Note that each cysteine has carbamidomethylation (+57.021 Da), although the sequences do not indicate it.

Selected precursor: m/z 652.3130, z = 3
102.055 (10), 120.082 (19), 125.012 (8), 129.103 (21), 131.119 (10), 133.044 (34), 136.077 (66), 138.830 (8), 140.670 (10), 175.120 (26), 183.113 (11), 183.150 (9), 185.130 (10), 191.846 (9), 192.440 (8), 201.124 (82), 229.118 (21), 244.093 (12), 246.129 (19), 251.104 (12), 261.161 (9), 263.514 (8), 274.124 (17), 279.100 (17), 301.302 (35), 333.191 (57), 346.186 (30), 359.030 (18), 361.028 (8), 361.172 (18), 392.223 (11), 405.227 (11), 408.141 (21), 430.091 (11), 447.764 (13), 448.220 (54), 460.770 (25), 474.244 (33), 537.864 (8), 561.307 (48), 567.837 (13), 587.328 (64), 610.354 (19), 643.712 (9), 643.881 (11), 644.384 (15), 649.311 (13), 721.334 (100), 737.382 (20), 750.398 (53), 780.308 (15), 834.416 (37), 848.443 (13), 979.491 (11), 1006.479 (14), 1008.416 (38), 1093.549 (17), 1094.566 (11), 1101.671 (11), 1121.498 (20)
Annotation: 175.120 [y1], 333.191 [y3], 448.220 [y4], 561.307 [y5], 721.334 [y6], 361.172 [y6(2+)], 834.416 [y7], 474.244 [y8(2+)], 229.118 [b2], 1008.416 [b8], 1121.498 [b9], 201.124 [a2], 246.129 [internal LC-CO], 251.104 [internal DY-CO], 274.124 [internal LC], 279.100 [internal DY], 408.141 [internal DYE], 102.055 [immonium E], 133.044 [immonium C(cam)], 136.077 [immonium Y]
Peptide call: N[Deamidated]LN[Deamidated]EKDYELLCLDGTR
P(correct): 98%
Formula: C82H131N21O32S
Theoretical neutral mass: 1953.8990 Da
Matched intensity: 54%
Bond coverage: 8 of 15
Protein's organism: Homo sapiens
Residues the ladder does not order: N1-L2, N3-E8, G14-T15

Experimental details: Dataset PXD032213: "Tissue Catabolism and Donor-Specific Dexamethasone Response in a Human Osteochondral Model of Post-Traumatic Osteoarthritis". Organism: Homo sapiens. Experimental condition: material: explant culture medium; clinical group: normal (Collins grade 0-1); treatment: mechanical injury + TNF-alpha/IL-6/sIL-6R; dose: 60% strain impact; 25 ng/mL TNF-alpha + 50 ng/mL IL-6 + 250 ng/mL sIL-6R; time: pooled medium days 3-21; medium: low-glucose phenol red-free DMEM. Digest: trypsin. The instrument in this experiment was Q Exactive HF-X; ions were fragmented by HCD.